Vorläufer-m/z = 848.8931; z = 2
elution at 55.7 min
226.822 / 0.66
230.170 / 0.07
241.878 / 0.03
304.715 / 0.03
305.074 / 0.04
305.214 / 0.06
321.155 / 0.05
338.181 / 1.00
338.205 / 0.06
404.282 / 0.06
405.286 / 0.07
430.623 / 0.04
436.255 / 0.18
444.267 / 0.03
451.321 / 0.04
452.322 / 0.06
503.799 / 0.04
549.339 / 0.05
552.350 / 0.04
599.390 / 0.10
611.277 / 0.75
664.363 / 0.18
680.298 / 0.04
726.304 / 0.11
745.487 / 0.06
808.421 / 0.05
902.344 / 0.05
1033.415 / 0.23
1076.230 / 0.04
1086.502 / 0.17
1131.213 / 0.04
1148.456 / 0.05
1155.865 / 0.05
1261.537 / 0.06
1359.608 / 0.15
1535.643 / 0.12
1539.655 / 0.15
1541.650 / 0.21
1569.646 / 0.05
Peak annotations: 305.214 is intact tag | 321.155 is y2-NH3 | 338.181 is y2 | 436.255 is b1 | 549.339 is b2 | 611.277 is y5 | 664.363 is b3 | 726.304 is y6 | 808.421 is b5 | 1033.415 is y9 | 1086.502 is b7 | 1148.456 is y10 | 1261.537 is y11 | 1359.608 is b10
Best hit: [TMTpro]-MLDSGYN[Deamidated]SADYR, 99%
Matched intensity: 59% | Backbone bonds with an ion: 7 of 11 | Order not shown by the fragments: S4-G5, S8-D10, Y11-R12

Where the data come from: Enzyme used for proteolysis: trypsin. Mass spectrometer: Orbitrap Fusion Lumos.